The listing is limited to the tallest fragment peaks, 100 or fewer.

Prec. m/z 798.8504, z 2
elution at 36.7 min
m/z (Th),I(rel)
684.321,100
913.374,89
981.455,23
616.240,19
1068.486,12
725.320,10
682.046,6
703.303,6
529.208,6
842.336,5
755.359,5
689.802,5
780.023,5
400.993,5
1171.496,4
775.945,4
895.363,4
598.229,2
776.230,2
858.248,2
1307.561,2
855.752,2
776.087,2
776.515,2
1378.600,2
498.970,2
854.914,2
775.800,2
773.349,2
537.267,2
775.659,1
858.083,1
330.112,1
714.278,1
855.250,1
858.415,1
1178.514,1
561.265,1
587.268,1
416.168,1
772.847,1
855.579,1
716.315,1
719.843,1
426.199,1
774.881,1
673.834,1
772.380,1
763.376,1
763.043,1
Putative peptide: AQPECSPEAPPAEAAE
Posterior probability: 0.99
PTMs: none; Calculated mass: 1595.6774 Da; Error: +5.6 ppm; Intensity explained: 79%; Cleavages seen: 9 of 15; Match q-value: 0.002; Source protein: Myristoylated alanine-rich C-kinase substrate (MARCKS, P29966); Residues the ladder does not order: A1-E4, P7-E8, P11-A12, A15-E16
Assignments: 587.27 [y6], 684.32 [y7 +P], 755.36 [y8 +A], 981.46 [y10 +PE], 1068.49 [y11 +S], 1171.50 [y12 +C], 426.20 [b4], 529.21 [b5 +C], 616.24 [b6 +S], 842.34 [b8 +PE], 913.37 [b9 +A], 1178.51 [b12 +PPA], 1307.56 [b13 +E], 1378.60 [b14 +A], 598.23 [b6-H2O], 895.36 [b9-H2O], 330.11 [internal PEC], 537.27 [internal PPAEAA]

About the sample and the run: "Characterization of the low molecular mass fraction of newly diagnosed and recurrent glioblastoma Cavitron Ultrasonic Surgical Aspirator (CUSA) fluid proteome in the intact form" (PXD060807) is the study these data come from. The specimen is from Homo sapiens. CUSA fluid centrifuged and pooled; 50 µg protein diluted in 0.1% formic acid and filtered through a 10 kDa FASP device; filtrate lyophilized and analysed undigested by nanoLC C18, Orbitrap Elite positive ESI, top-20 CID DDA. Experimental condition: material: CUSA fluid from 5-ALA positive periphery; clinical group: newly diagnosed glioblastoma; extract: <10 kDa filtrate, intact peptides (FASP); pooling: pooled across patients. The experiment did not involve protease digestion of the sample. Data acquired on LTQ Orbitrap Elite.